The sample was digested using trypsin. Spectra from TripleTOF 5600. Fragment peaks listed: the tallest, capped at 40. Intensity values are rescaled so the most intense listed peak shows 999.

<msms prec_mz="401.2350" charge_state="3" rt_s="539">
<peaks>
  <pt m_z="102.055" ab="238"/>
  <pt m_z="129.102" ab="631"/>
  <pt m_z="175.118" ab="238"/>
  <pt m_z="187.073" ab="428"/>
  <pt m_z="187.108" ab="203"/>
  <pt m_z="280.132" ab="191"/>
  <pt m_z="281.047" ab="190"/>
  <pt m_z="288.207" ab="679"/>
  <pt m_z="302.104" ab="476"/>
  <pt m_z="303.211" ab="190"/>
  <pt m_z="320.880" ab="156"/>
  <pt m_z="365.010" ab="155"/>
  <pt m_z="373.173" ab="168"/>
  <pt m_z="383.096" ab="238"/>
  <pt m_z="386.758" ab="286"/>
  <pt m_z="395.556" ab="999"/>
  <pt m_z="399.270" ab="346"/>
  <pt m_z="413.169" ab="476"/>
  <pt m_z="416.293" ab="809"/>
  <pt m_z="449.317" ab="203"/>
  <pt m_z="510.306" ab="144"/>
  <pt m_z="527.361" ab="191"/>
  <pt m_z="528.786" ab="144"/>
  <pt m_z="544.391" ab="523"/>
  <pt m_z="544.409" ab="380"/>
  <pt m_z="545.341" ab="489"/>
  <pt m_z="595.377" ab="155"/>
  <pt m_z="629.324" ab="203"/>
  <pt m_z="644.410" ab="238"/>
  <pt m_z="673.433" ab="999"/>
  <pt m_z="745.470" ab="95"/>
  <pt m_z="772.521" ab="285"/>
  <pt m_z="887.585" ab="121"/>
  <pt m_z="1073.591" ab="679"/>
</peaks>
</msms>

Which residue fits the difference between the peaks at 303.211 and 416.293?
Between the peaks lies a gap of 113.082, matching leucine or isoleucine (L/I), for which the residue mass is 113.084.

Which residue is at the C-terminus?
Lysine (K)

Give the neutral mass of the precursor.
Multiplying (m/z − 1.00728) by 3 gives a neutral mass of 1200.683 Da.

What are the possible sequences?
KGEDVEKLRK
Chance of being right: 0.99
Competing matches: nothing close

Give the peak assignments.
[(102.055, "imm E"), (129.102, "y(1)-18"), (303.211, "y(2)"), (386.758, "y(6)^2"), (395.556, "precursor-17^3"), (399.270, "y(3)-17"), (413.169, "b(4)-17"), (416.293, "y(3)"), (527.361, "y(4)-17"), (528.786, "y(9)-17^2"), (544.391, "y(4)"), (673.433, "y(5)"), (1073.591, "y(9)")]